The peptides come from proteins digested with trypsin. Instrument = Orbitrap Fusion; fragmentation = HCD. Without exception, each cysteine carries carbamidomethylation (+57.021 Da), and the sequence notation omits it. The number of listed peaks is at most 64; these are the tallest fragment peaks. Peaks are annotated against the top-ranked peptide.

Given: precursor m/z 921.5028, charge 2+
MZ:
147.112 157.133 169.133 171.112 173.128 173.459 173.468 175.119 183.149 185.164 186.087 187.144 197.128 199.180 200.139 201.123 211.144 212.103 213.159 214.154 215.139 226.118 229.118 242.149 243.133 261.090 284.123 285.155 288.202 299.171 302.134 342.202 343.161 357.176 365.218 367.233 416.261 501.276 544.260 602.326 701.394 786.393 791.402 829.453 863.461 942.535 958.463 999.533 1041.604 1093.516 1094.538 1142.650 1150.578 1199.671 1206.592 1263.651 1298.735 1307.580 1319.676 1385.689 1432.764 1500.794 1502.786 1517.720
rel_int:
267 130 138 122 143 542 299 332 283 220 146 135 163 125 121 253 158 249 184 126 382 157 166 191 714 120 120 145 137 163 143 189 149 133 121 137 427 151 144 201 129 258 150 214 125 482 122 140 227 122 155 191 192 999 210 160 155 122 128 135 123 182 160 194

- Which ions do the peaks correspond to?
  * 175.119 = y1
* 215.139 = a2
* 242.149 = int GIA
* 243.133 = b2
* 284.123 = int VSD-H2O
* 299.171 = int QVA
* 302.134 = int VSD
* 342.202 = b3
* 343.161 = int VADG
* 357.176 = int ADGI
* 416.261 = y4
* 544.260 = b5
* 602.326 = y6
* 701.394 = y7
* 829.453 = y8
* 942.535 = y9
* 1041.604 = y10
* 1142.650 = y11
* 1199.671 = y12
* 1298.735 = y13
* 1500.794 = y15

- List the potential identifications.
  LEVSDVGTVIQVADGIAR - 99%

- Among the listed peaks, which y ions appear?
  y1, y4, y6, y7, y8, y9, y10, y11, y12, y13 and y15.

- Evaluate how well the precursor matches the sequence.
  With a calculated m/z of 921.5020, the error comes to +0.9 ppm.